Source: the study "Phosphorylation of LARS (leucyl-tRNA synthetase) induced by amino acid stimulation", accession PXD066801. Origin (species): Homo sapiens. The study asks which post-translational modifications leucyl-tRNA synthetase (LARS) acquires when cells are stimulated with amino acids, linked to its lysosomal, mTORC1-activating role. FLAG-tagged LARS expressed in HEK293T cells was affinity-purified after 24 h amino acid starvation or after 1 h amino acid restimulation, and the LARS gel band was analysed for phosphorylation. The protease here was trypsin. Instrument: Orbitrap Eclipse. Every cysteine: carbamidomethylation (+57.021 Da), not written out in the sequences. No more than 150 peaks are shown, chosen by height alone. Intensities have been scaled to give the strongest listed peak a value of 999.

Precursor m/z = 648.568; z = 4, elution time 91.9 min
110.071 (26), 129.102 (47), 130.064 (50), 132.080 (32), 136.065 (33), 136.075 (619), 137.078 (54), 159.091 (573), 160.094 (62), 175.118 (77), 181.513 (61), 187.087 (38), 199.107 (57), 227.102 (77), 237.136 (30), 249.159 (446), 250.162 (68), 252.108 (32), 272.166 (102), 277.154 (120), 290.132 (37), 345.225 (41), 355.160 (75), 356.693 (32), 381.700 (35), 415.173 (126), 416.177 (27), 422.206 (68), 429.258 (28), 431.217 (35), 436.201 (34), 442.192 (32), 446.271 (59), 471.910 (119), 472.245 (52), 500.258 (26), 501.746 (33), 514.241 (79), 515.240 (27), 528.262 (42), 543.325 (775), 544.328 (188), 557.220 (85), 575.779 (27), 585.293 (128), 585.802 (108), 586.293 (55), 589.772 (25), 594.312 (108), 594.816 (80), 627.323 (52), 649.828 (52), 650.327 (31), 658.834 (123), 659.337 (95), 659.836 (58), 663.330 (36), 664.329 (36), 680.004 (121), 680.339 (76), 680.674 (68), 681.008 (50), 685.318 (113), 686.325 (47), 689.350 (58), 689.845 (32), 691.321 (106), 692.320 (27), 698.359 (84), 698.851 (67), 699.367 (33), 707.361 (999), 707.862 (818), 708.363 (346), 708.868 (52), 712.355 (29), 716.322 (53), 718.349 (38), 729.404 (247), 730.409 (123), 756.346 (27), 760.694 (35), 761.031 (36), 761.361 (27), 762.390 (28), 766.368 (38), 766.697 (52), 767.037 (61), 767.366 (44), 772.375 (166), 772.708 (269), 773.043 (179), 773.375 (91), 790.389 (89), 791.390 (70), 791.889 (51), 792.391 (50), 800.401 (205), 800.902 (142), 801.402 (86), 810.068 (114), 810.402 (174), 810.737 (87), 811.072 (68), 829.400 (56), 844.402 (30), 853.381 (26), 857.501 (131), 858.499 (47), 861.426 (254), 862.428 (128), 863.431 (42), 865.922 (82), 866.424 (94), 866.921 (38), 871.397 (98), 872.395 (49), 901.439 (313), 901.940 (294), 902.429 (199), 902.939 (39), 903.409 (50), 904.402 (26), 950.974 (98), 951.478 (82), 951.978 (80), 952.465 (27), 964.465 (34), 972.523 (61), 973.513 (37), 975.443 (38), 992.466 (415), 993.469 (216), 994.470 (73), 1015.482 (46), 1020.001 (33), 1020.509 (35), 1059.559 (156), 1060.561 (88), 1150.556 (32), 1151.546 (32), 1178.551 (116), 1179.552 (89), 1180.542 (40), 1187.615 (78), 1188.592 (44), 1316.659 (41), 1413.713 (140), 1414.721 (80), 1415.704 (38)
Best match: YLYNHVAMWPEQSDKWPTAVR (firm)
PTMs: none
Molecular formula: C120H171N31O32S
Backbone bonds with an ion: 18 of 20
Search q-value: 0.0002
From protein: Leucine--tRNA ligase, cytoplasmic (LARS1, Q9P2J5)
Observed mass: 2590.243 Da
Peptide ends: one end was not made by the enzyme
Assigned peaks: immonium H 110.071, immonium Y 136.075, immonium Y 13C 137.078, immonium W 159.091, immonium W 13C 160.094, y1 175.118, internal-PT 199.107, internal-PE 227.102, internal-HV 237.136, a2 249.159, a2 13C 250.162, internal-NH 252.108, y5(2+) 272.166, b2 277.154, y3 345.225, internal-PEQ 355.160, y6-17(2+) 356.693, internal-YNH 415.173, internal-YNH 13C 416.177, b3-18 422.206, y7(2+) 429.258, b7(2+) 431.217, internal-PEQS 442.192, y4 446.271, y12(3+) 471.910, y12(3+) 13C 472.245, internal-YNHV 514.241, internal-YNHV 13C 515.240, y5 543.325, y5 13C 544.328, internal-PEQSD 557.220, y10-17(2+) 585.802, b9(2+) 589.772, y10(2+) 594.312, y10(2+) 13C 594.816, y11(2+) 658.834, y11(2+) 13C 659.337, y11(2+) 13C2 659.836, a5 663.330, y17(3+) 680.004, y17(3+) 13C 680.339, y17(3+) 13C2 680.674, y17(3+) 13C3 681.008, internal-PEQSDK 685.318, internal-PEQSDK 13C 686.325, b5 691.321, b5 13C 692.320, y12-18(2+) 698.359, y12-17(2+) 698.851, y12(2+) 707.361, y12(2+) 13C 707.862, y12(2+) 13C2 708.363, y12(2+) 13C3 708.868, y6 729.404, y6 13C 730.409, a6 762.390, y19(3+) 772.375, y19(3+) 13C 772.708, y19(3+) 13C2 773.043, y19(3+) 13C3 773.375, b6 790.389, b6 13C 791.390, b6 13C2 792.391, y13(2+) 800.401, y13(2+) 13C 800.902, y13(2+) 13C2 801.402, y20(3+) 810.068, y20(3+) 13C 810.402, y20(3+) 13C2 810.737, y20(3+) 13C3 811.072, b7-17 844.402, y7 857.501, y7 13C 858.499, b7 861.426, b7 13C 862.428, b7 13C2 863.431, y14(2+) 865.922, y14(2+) 13C 866.424, y14(2+) 13C2 866.921, y15(2+) 901.439, y15(2+) 13C 901.940, y16(2+) 950.974, y16(2+) 13C 951.478, y16(2+) 13C2 951.978, a8 964.465, y8 972.523, b8-17 975.443, b8 992.466, b8 13C 993.469, b8 13C2 994.470, y9 1059.559, y9 13C 1060.561, a9 1150.556, b9 1178.551, b9 13C 1179.552, y10 1187.615, y11 1316.659, y12 1413.713, y12 13C 1414.721